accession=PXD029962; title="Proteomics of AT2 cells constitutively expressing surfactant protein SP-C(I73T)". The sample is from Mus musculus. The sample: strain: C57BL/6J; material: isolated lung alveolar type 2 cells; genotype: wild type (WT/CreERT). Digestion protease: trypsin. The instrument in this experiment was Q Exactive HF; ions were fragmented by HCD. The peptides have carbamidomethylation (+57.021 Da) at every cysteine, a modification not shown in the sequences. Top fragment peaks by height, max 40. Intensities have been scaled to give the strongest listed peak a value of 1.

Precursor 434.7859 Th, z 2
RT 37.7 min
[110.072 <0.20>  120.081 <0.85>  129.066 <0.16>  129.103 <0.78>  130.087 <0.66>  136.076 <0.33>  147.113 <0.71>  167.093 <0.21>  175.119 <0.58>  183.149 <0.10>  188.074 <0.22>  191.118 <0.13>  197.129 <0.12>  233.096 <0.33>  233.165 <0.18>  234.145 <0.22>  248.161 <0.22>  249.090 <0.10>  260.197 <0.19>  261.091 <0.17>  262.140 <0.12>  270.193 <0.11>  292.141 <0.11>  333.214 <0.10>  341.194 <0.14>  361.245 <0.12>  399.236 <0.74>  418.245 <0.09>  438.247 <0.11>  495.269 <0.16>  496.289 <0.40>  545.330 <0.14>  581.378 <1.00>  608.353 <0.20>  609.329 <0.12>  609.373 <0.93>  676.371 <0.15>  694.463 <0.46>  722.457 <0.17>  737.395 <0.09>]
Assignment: RLEPIIK (firm)
Mods: none
Error: +3.5 ppm
Explained intensity: 51%
Measured neutral mass: 867.557 Da
Peak assignments:
[110.072 <0.20>(unknown)  120.081 <0.85>(unknown)  129.066 <0.16>(unknown)  129.103 <0.78>(y1-H2O)  130.087 <0.66>(y1-NH3)  136.076 <0.33>(unknown)  147.113 <0.71>(y1)  167.093 <0.21>(unknown)  175.119 <0.58>(unknown)  183.149 <0.10>(unknown)  188.074 <0.22>(unknown)  191.118 <0.13>(unknown)  197.129 <0.12>(unknown)  233.096 <0.33>(unknown)  233.165 <0.18>(unknown)  234.145 <0.22>(unknown)  248.161 <0.22>(unknown)  249.090 <0.10>(unknown)  260.197 <0.19>(y2)  261.091 <0.17>(unknown)  262.140 <0.12>(unknown)  270.193 <0.11>(b2)  292.141 <0.11>(unknown)  333.214 <0.10>(unknown)  341.194 <0.14>(unknown)  361.245 <0.12>(unknown)  399.236 <0.74>(b3)  418.245 <0.09>(unknown)  438.247 <0.11>(unknown)  495.269 <0.16>(unknown)  496.289 <0.40>(b4)  545.330 <0.14>(unknown)  581.378 <1.00>(a5)  608.353 <0.20>(unknown)  609.329 <0.12>(unknown)  609.373 <0.93>(b5)  676.371 <0.15>(unknown)  694.463 <0.46>(a6)  722.457 <0.17>(b6)  737.395 <0.09>(unknown)]